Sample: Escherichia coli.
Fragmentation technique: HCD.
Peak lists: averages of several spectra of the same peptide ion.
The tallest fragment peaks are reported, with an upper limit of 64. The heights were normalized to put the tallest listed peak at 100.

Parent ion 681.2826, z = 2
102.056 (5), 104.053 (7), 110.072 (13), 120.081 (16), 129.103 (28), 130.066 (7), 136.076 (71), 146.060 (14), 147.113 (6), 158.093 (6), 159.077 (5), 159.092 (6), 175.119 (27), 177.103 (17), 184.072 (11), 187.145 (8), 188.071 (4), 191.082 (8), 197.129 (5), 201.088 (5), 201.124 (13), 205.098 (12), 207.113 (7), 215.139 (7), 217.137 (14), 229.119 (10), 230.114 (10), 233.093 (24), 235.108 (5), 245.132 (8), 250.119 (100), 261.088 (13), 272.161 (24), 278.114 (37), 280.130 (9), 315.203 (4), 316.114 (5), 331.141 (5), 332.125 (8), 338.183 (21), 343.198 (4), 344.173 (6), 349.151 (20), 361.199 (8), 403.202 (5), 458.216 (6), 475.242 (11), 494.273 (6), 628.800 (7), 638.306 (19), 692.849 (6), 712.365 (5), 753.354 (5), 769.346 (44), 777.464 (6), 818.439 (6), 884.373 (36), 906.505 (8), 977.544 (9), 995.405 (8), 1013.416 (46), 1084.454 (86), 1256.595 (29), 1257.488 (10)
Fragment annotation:
  102.056 immonium E
  104.053 immonium M
  136.076 immonium Y
  158.093 y1-NH3
  159.092 immonium W
  175.119 y1
  201.088 internal AE
  207.113 internal YA-CO
  235.108 internal YA
  250.119 a2
  261.088 b2-NH3
  278.114 b2
  316.114 internal AED
  331.141 b3-H2O
  332.125 b3-NH3
  344.173 y2-NH3
  349.151 b3
  361.199 y2
  458.216 y3-NH3
  475.242 y3
  638.306 y4
  769.346 y5
  884.373 y6
  995.405 y7-H2O
  1013.416 y7
  1084.454 y8
ID: NYAEDMYNWR, near certain, 99%
Mods: none | Elemental formula: C60H80N16O19S | Calculated mass: 1360.5506 Da | Share of listed intensity explained: 60% | Bonds covered: 8 of 9 | Residues the ladder does not order: N1-Y2